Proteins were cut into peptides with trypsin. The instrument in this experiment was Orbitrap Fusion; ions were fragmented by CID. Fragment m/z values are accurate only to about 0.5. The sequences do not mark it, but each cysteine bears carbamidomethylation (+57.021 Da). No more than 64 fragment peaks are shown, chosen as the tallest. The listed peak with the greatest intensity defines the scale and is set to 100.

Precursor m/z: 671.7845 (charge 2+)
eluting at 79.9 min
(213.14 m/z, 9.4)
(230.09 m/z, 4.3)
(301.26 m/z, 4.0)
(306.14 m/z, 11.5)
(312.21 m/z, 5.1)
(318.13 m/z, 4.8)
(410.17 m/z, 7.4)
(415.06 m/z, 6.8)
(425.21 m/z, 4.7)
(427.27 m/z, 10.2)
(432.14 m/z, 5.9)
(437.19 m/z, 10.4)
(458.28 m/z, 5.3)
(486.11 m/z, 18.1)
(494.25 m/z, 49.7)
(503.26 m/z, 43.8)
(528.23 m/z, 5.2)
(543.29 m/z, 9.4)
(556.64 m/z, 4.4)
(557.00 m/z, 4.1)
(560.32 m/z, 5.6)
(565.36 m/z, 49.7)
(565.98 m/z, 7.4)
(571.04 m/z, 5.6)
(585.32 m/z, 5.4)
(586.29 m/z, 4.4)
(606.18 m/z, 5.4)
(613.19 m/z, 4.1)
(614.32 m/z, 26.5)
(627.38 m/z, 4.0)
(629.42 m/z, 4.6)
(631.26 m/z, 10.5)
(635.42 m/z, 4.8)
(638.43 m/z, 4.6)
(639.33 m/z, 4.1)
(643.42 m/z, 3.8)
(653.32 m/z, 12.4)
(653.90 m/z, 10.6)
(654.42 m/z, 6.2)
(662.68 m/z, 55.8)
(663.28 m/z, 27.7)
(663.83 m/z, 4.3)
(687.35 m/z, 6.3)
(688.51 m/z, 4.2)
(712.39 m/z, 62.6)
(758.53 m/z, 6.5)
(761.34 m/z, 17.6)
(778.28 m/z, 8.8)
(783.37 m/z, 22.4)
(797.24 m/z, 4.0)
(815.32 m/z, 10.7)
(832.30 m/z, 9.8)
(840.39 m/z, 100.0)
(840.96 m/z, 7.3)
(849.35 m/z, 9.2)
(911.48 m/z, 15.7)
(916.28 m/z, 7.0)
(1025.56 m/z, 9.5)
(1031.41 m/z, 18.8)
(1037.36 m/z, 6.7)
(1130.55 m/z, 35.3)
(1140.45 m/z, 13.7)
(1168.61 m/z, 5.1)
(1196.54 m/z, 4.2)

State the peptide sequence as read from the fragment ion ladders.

Precursor (2+) at m/z 671.7845: neutral mass 1341.554 Da.

y ladder, read from the C-terminal end, beginning with water plus a proton (19.018):
y2 306.14: +287.12 = possibly M + R, or T + W
y3 437.19: +131.05 = M
y4 494.25: +57.06 = G
y5 565.36: +71.11 = A
y6 712.39: +147.03 = F
y7 783.37: +70.98 = A
y8 840.39: +57.02 = G
y9 911.48: +71.09 = A
y10 1025.56: +114.08 = N
y11 1140.45: +114.89 = D
MH+ minus the last y ion: 202.11 = possibly A + M, or D + S, or T + T

b ladder as read from the N-terminus, with a proton (1.007) as the base:
b? 318.13: +317.12 = possibly M + W
b? 432.14: +114.01 = N
b? 503.26: +71.12 = A
b? 560.32: +57.06 = G
b? 631.26: +70.94 = A
b? 778.28: +147.02 = F
b? 849.35: +71.07 = A
b? 1037.36: +188.01 = possibly G + M, or S + T
b? 1168.61: +131.25 = M
(MH+ - H2O) less the final b ion: 155.94 = R

From these steps alone: [202.11 Da]DNAGAFAGMMR.

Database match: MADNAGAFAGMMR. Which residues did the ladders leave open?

202.11 Da is MA, whose residues add up to 202.078.
The whole peptide comes to 1341.563 Da, against 1341.554 measured.

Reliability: 99%
Annotation: {"y2": 306.14, "b3": 318.13, "b4-NH3": 415.06, "b4": 432.14, "y3": 437.19, "b5-NH3": 486.11, "y4": 494.25, "b5": 503.26, "b6-NH3": 543.29, "b6": 560.32, "y5": 565.36, "b7-H2O": 613.19, "b7-NH3": 614.32, "b7": 631.26, "precursor-H2O²⁺": 662.68, "y6": 712.39, "b8-NH3": 761.34, "b8": 778.28, "y7": 783.37, "b9-NH3": 832.30, "y8": 840.39, "b9": 849.35, "y9": 911.48, "y10": 1025.56, "b11": 1037.36, "y11": 1140.45, "b12": 1168.61}